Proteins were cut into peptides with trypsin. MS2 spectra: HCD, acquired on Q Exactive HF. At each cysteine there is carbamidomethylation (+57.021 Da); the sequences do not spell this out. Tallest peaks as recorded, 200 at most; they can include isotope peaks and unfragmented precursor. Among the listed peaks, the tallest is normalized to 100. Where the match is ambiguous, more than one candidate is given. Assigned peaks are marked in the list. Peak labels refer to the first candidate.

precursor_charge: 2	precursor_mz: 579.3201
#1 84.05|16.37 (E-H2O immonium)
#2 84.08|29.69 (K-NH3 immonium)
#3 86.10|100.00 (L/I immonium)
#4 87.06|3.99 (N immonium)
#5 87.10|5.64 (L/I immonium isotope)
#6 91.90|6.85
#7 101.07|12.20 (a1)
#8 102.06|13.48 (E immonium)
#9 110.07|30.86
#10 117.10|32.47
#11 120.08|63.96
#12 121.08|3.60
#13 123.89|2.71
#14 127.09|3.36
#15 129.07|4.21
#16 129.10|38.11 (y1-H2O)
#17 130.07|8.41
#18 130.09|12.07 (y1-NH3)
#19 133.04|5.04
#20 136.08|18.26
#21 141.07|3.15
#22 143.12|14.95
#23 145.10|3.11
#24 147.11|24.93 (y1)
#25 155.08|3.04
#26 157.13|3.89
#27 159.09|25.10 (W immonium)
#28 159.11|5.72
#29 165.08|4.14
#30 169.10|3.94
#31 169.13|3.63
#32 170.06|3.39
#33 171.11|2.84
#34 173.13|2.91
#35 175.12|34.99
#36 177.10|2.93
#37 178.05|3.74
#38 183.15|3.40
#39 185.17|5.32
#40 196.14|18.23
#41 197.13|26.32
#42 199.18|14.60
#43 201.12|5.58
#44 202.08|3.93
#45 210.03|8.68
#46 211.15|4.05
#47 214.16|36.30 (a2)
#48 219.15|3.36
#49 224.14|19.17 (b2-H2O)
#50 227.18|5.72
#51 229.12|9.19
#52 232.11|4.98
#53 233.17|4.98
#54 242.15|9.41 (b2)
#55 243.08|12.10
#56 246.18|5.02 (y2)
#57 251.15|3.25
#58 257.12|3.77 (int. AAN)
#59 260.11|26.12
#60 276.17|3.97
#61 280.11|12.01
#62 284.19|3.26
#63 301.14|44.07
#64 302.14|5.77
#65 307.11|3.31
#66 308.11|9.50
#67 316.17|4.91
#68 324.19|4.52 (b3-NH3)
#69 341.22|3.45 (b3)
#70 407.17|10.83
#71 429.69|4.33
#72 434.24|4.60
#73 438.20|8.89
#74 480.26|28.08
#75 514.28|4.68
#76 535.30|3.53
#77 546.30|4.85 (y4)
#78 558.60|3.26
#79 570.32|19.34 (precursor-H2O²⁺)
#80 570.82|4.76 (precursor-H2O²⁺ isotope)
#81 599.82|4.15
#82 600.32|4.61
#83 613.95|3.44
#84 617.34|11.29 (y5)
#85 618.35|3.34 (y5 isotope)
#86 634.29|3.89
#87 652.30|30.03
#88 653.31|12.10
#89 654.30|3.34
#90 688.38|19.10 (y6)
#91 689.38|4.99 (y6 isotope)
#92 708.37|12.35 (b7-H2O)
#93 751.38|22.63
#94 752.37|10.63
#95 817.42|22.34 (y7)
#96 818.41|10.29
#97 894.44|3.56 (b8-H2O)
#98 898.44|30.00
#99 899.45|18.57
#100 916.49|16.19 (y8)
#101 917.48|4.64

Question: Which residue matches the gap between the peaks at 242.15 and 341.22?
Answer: The gap comes to 99.07. The residue that fits is valine (V), residue mass 99.07.

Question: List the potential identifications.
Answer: QLVEAANWVK
Reliability: 99%
Not ruled out: none in contention

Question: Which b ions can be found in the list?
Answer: b2 and b3.

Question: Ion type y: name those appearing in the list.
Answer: y1, y2, y4, y5, y6, y7 and y8.

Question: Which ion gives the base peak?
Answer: Identity of m/z 86.10: L/I immonium - the immonium ion of leucine or isoleucine.

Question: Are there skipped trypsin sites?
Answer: No.